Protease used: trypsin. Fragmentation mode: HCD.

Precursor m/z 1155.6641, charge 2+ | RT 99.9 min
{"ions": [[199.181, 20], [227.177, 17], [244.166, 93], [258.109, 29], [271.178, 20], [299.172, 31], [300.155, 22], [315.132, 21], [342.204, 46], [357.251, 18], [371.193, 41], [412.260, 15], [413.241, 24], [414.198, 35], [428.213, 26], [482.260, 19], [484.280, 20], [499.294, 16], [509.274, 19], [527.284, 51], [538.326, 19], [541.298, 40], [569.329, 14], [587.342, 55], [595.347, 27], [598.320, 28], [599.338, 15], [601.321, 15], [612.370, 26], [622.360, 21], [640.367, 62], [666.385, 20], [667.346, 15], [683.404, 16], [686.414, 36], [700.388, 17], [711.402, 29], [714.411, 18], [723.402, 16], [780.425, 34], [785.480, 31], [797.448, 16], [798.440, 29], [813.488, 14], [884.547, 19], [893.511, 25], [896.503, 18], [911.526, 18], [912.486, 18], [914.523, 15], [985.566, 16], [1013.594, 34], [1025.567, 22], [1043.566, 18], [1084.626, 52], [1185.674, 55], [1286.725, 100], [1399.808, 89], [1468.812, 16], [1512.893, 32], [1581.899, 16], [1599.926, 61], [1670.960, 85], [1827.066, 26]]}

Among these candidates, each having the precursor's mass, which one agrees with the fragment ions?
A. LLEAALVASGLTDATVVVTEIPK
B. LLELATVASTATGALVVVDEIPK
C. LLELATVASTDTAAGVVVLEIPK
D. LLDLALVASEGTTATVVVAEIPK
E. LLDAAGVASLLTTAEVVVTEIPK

It's E: LLDAAGVASLLTTAEVVVTEIPK. Counting the matched b and y ions gives 7 for A, 5 for B, 3 for C, 5 for D and 24 for E.

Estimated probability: 0.99
Explained peaks: y2+ at 244.166; y3+ at 357.251; y5+ at 587.342; y6+ at 686.414; y7+ at 785.480; y8+ at 884.547; y9+ at 1013.594; y10+ at 1084.626; y11+ at 1185.674; y12+ at 1286.725; y13+ at 1399.808; y14+ at 1512.893; y15+ at 1599.926; y16+ at 1670.960; y18+ at 1827.066; b2+ at 227.177; b3+ at 342.204; b4+ at 413.241; b5+ at 484.280; b6+ at 541.298; b7+ at 640.367; b8+ at 711.402; b9+ at 798.440; b10+ at 911.526; y5-H2O+ at 569.329; y15-H2O+ at 1581.899; b7-H2O+ at 622.360; b9-H2O+ at 780.425; b10-H2O+ at 893.511; a2+ at 199.181; a7+ at 612.370; internal-DAA at 258.109; internal-AAGV at 299.172; internal-LDA at 300.155; internal-DAAG at 315.132; internal-LDAA at 371.193